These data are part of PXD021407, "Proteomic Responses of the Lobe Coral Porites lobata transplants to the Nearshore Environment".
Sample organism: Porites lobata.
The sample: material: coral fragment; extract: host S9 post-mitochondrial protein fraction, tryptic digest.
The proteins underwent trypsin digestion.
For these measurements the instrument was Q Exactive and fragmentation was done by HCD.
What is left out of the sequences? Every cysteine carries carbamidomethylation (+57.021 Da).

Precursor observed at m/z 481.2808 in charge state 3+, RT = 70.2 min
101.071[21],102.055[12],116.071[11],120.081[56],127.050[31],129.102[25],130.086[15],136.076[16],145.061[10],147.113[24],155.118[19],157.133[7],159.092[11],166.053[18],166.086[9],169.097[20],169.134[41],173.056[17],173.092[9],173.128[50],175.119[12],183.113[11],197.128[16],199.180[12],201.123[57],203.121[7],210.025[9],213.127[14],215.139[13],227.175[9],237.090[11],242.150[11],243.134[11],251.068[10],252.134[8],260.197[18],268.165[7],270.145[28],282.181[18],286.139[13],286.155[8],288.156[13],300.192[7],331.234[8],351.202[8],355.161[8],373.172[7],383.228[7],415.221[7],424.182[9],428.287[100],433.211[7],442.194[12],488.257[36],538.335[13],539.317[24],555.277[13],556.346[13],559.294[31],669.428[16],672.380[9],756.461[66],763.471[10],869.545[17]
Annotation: 101.07 [immonium Q]; 129.10 [y1-H2O+]; 130.09 [y1-NH3+]; 145.06 [a2+]; 147.11 [y1+]; 173.06 [b2+]; 260.20 [y2+]; 270.15 [internal ISS-H2O]; 282.18 [internal PAL]; 286.14 [b3+]; 288.16 [internal ISS]; 331.23 [y3+]; 355.16 [b4-H2O+]; 373.17 [b4+]; 428.29 [y4+]; 442.19 [b5-H2O+]; 539.32 [y5-NH3+]; 555.28 [b6-H2O+]; 556.35 [y5+]; 669.43 [y6+]; 756.46 [y7+]; 869.55 [y8+]
Peptide candidates:
1. GDISSIISLQPALK, very high, 99%
Mods: none
Elemental formula: C64H112N16O21
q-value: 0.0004
Organism: Porites lobata
Neutral mass: 1440.821 Da